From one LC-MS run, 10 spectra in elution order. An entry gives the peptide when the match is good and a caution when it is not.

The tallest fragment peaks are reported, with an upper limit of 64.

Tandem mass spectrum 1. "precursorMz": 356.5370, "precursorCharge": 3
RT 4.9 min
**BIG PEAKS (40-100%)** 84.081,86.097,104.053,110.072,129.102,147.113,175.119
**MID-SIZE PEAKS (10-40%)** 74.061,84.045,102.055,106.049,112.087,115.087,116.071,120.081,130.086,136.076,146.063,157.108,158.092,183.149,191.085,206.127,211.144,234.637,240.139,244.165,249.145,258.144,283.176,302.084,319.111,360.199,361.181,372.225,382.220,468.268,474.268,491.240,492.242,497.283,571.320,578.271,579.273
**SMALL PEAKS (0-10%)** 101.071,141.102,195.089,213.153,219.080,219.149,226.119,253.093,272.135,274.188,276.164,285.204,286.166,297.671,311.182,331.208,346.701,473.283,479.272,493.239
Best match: RKPDPLADR [0.99]
Chemical formula: C45H78N16O14
Backbone bonds with an ion: 5 of 8
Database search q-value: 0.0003
From protein: Solute carrier family 35 (UDP-N-acetylglucosamine (UDP-GlcNAc) transporter), member 3 (Slc35a3, E9Q3V2)
Organism: Mus musculus
Explained peaks: y1 at 175.12 | y3 at 361.18 | y4 at 474.27 | y5 at 571.32 | y5^2+ at 286.17 | b2 at 285.20 | b4 at 497.28 | b4^2+ at 249.15 | b5^2+ at 297.67 | y1-H2O at 157.11 | y1-NH3 at 158.09 | y2-H2O at 272.14 | b4-H2O at 479.27 | b4-H2O^2+ at 240.14 | imm(K-NH3) at 84.08 | imm(L/I) at 86.10 | imm(R-NH3) at 112.09

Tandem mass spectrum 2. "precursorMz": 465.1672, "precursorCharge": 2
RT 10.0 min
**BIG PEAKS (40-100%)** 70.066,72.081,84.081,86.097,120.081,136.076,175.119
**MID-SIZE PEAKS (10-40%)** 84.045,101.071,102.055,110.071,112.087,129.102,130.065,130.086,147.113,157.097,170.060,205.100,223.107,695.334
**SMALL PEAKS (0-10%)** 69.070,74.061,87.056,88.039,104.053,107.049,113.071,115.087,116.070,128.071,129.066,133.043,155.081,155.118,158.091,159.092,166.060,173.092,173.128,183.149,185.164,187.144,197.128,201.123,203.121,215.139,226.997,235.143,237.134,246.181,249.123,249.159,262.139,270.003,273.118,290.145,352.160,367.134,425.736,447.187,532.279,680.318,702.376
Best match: none found

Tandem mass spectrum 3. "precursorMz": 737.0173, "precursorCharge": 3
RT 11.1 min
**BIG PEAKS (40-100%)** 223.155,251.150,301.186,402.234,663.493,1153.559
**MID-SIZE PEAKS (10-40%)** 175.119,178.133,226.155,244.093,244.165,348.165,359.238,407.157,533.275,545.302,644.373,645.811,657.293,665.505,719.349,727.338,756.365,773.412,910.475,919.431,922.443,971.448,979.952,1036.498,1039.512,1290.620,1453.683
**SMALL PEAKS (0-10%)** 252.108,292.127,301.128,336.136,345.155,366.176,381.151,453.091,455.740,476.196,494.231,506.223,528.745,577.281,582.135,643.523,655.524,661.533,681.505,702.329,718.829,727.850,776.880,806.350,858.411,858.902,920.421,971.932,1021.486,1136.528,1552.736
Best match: HIDGAYVYHNEHEVGEAIR [0.99]
Chemical formula: C97H141N29O31
Backbone bonds with an ion: 15 of 18
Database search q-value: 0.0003
From protein: Aldo-keto reductase family 1 member D1 (Akr1d1, Q8VCX1)
Organism: Mus musculus
Explained peaks: y1 at 175.12 | y3 at 359.24 | y5 at 545.30 | y6 at 644.37 | y7 at 773.41 | y8 at 910.48 | y8^2+ at 455.74 | y9 at 1039.51 | y10 at 1153.56 | y10^2+ at 577.28 | y11 at 1290.62 | y11^2+ at 645.81 | y12 at 1453.68 | y12^2+ at 727.34 | y13 at 1552.74 | y13^2+ at 776.88 | y14^2+ at 858.41 | y16^2+ at 922.44 | y17^2+ at 979.95 | y18^2+ at 1036.50 | b2 at 251.15 | b3 at 366.18 | b5 at 494.23 | b6 at 657.29 | b7 at 756.37 | b8 at 919.43 | b9^2+ at 528.75 | b12^2+ at 718.83 | y9-H2O at 1021.49 | y10-NH3 at 1136.53 | y17-NH3^2+ at 971.45 | b3-H2O at 348.17 | a2 at 223.16 | int. NE at 244.09 | int. HN at 252.11 | int. GAY at 292.13 | int. YH at 301.13 | int. HNE at 381.15 | int. DGAY at 407.16

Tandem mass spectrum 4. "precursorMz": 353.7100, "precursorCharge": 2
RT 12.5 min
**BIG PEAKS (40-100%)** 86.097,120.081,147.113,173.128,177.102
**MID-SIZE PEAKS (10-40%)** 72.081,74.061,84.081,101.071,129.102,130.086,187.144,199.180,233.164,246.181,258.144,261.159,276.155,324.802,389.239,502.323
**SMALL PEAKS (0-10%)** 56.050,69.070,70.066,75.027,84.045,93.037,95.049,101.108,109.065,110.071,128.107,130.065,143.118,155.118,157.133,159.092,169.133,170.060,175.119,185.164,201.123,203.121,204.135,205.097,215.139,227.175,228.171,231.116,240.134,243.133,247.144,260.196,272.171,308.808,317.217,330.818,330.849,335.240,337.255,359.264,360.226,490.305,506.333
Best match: TVGKSSK [0.60]; or something unlisted [0.40]
Explained peaks: y1 at 147.11 | b2 at 201.12 | b3 at 258.14 | y1-H2O at 129.10 | y1-NH3 at 130.09 | b3-H2O at 240.13 | a1 at 74.06 | a2 at 173.13 | imm(V) at 72.08 | imm(K-NH3) at 84.08 | imm(K) at 101.11

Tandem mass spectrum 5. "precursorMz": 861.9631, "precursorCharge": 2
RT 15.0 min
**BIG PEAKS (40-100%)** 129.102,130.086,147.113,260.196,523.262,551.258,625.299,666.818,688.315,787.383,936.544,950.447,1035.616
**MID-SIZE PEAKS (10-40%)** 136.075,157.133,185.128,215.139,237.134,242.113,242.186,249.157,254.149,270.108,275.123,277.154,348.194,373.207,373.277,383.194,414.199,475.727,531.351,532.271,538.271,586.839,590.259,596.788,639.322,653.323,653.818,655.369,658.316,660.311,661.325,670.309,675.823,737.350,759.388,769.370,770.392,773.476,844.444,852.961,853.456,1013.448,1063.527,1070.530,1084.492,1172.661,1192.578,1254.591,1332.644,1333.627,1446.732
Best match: no confident match

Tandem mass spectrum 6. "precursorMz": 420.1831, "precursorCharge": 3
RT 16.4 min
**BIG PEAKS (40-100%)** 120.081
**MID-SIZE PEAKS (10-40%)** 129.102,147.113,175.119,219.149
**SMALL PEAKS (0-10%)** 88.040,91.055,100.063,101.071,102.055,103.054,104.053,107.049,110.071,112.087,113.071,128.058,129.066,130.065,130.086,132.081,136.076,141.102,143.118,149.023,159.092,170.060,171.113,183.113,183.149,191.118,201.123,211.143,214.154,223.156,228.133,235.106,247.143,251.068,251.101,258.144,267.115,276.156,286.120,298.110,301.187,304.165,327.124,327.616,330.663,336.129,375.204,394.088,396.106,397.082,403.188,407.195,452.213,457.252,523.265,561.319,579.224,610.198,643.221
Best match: no reliable match

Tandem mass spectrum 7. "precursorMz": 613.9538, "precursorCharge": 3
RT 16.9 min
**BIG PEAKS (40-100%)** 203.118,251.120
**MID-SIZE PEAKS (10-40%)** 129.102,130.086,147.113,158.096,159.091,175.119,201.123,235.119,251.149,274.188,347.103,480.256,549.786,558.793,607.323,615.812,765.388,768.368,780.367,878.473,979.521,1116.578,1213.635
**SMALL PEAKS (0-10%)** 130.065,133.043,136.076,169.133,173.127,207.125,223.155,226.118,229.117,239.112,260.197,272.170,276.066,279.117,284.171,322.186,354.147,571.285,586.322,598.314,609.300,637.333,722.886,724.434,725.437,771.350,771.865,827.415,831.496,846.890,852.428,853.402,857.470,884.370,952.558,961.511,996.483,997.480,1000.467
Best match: unassigned

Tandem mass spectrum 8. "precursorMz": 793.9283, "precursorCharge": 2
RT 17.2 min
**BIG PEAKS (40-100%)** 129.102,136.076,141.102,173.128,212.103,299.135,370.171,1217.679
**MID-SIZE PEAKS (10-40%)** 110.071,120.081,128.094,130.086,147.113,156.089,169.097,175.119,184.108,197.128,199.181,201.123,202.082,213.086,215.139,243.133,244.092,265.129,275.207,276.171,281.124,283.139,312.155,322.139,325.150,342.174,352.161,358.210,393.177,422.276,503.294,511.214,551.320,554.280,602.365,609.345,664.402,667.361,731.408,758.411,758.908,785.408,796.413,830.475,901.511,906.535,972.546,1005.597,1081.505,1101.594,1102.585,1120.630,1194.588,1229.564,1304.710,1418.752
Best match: APNSPDVLEIEFKK [0.99]
Chemical formula: C72H115N17O23
Backbone bonds with an ion: 12 of 13
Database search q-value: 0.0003
From protein: Argininosuccinate synthase (Ass1, P16460)
Organism: Mus musculus
Explained peaks: y1 at 147.11 | y2 at 275.21 | y3 at 422.28 | y4 at 551.32 | y5 at 664.40 | y7 at 906.54 | y8 at 1005.60 | y9 at 1120.63 | y10 at 1217.68 | y10^2+ at 609.35 | y11 at 1304.71 | y12 at 1418.75 | y13^2+ at 758.41 | b2 at 169.10 | b3 at 283.14 | b4 at 370.17 | y1-H2O at 129.10 | y1-NH3 at 130.09 | b3-H2O at 265.13 | b4-H2O at 352.16 | a2 at 141.10 | a4 at 342.17 | prec-NH3^2+ at 785.41 | int. PNS-H2O at 281.12 | int. PNS at 299.14 | int. PDV at 312.16 | int. PNSPD at 511.21 | int. PDVLE at 554.28 | int. PDVLEI at 667.36 | imm(F) at 120.08 | y13^2+ iso1 at 758.91

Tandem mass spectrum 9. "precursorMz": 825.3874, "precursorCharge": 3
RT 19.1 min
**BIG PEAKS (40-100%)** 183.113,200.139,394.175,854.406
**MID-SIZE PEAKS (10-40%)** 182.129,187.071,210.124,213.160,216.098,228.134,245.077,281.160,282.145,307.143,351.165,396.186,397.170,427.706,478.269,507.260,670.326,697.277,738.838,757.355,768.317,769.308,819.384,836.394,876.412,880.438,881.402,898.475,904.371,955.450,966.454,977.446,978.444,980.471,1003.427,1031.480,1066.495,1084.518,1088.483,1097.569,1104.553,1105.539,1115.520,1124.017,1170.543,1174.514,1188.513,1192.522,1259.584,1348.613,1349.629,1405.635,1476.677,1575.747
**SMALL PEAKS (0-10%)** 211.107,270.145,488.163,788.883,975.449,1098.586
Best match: not identified

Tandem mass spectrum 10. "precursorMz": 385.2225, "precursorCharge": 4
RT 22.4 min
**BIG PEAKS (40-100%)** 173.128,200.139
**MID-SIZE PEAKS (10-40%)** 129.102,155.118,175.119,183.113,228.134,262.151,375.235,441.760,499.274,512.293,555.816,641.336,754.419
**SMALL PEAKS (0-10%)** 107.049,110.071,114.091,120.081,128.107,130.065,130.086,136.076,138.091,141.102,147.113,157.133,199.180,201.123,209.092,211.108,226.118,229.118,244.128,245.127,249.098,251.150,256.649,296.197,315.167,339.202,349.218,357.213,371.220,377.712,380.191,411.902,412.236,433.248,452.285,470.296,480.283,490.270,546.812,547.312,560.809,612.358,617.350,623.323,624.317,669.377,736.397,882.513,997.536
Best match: SLNILDKLEHLSR [0.99]
Chemical formula: C67H116N20O21
Backbone bonds with an ion: 11 of 12
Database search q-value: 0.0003
From protein: Carboxylesterase 3B (Ces3b, Q8VCU1)
Organism: Mus musculus
Explained peaks: y1 at 175.12 | y2 at 262.15 | y3 at 375.24 | y4 at 512.29 | y4^2+ at 256.65 | y5 at 641.34 | y6 at 754.42 | y6^2+ at 377.71 | y7 at 882.51 | y7^2+ at 441.76 | y8 at 997.54 | y8^2+ at 499.27 | y9^2+ at 555.82 | y10^2+ at 612.36 | y11^2+ at 669.38 | b2 at 201.12 | b3 at 315.17 | y2-NH3 at 245.13 | y5-H2O at 623.32 | y7-NH3^2+ at 433.25 | y8-H2O^2+ at 490.27 | y9-H2O^2+ at 546.81 | b2-H2O at 183.11 | a2 at 173.13 | int. LN-CO at 200.14 | int. LN at 228.13 | int. LD at 229.12 | int. DK at 244.13 | int. HL at 251.15 | int. LDK at 357.21 | int. LEH at 380.19 | int. ILDK at 470.30 | imm(H) at 110.07 | y9-H2O^2+ iso1 at 547.31

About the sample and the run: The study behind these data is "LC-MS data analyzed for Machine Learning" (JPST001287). The sample analysed here came from Mus musculus. Liver homogenized in phase-transfer surfactant, reduced (TCEP), alkylated (iodoacetamide), digested with trypsin and Lys-C, StageTip C18 desalted; optional light/heavy dimethyl labelling; nanoLC (EASY-nLC 1000, C18) with Q Exactive MS/MS. Conditions of this sample: strain: C57BL/6; material: liver; health: healthy adult male; extract: tryptic and Lys-C peptides. Digestion enzyme: trypsin. Analysis was carried out on Q Exactive.